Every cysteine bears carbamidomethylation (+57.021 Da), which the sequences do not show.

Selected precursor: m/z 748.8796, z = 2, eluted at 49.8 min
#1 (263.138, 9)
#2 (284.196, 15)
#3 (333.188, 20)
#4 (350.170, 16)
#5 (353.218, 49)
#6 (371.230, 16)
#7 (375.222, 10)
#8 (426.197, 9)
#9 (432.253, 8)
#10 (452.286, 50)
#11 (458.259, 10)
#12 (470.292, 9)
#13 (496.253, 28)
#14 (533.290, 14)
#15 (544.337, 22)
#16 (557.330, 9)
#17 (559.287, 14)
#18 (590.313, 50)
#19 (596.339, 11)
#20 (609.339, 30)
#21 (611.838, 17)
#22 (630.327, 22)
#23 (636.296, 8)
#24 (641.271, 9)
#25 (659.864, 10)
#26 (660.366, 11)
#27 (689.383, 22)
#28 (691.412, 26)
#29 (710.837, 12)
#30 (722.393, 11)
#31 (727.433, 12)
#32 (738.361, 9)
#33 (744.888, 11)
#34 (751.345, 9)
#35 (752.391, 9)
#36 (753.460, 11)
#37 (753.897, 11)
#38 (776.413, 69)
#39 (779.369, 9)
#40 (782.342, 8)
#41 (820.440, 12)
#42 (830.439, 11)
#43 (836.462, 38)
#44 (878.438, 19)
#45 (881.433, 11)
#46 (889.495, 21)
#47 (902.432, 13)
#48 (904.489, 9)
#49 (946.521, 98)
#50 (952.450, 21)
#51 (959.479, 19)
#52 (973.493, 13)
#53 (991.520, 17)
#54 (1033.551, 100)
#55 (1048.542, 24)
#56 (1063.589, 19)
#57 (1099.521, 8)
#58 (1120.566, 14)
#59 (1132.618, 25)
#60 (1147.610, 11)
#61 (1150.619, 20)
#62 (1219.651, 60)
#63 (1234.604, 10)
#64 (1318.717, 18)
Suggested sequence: YVFQETVAPWEK
How sure: 0.90
Modifications: none | Precursor mass error: +6.6 ppm | Explained intensity: 6% | Backbone bonds with an ion: 5 of 11 | Order not shown by the fragments: Y1-V2, F3-Q4, T6-V7, P9-K12
Interpreted peaks: b2 at 263.138 | y4 at 559.287 | y5 at 630.327 | y7 at 830.439 | y8 at 959.479 | y10 at 1234.604

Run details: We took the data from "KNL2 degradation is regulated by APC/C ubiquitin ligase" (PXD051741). The sample analysed here came from Arabidopsis thaliana. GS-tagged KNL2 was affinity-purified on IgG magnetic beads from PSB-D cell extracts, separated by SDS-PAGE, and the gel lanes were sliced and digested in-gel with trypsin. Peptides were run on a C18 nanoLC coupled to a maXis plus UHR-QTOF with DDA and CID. Sample details: extract: IgG bead affinity purification, in-gel tryptic digest. Digest: trypsin. Measurements were performed with maXis as the instrument.